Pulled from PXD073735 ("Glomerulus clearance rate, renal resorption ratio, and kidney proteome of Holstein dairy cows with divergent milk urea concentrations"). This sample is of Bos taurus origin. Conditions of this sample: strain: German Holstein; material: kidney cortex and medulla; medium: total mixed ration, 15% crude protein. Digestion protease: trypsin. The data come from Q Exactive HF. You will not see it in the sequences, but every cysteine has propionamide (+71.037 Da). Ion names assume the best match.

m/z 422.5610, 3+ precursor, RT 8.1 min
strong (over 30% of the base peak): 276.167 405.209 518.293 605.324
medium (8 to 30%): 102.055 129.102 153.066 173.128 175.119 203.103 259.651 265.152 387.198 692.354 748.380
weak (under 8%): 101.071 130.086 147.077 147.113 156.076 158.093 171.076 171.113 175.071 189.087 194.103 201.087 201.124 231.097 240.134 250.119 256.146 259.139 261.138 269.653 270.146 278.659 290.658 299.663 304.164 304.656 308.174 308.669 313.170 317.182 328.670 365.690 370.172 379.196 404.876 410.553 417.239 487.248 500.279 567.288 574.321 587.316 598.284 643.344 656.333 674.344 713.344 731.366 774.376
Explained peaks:
m/z 175.119: y1 +R
m/z 276.167: y2 +T
m/z 405.209: y3 +E
m/z 518.293: y4 +L
m/z 259.651: y4²⁺
m/z 605.324: y5 +S
m/z 692.354: y6 +S
m/z 129.102: b2²⁺ +KK
m/z 574.321: b5 +EST
m/z 748.380: b7 +SS
m/z 158.093: y1-NH3
m/z 259.139: y2-NH3
m/z 387.198: y3-H2O
m/z 194.103: y3-H2O²⁺
m/z 500.279: y4-H2O
m/z 587.316: y5-H2O
m/z 674.344: y6-H2O
m/z 278.659: b5-H2O²⁺
m/z 643.344: b6-H2O
m/z 365.690: b7-H2O²⁺
m/z 487.248: b9-NH3²⁺
m/z 147.077: SS-CO internal
m/z 171.076: ST-H2O internal
m/z 173.128: SL-CO internal
m/z 175.071: SS internal
m/z 189.087: ST internal
m/z 201.124: SL internal
m/z 203.103: ET-CO internal
m/z 231.097: ET internal
m/z 102.055: immonium E
Match: KKESTSSLETR [firm]
Modified residues: none
Formula: C51H92N16O21
Precursor mass error: -0.9 ppm
Explained intensity: 74%
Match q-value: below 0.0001
Order taken from the database: E3-T5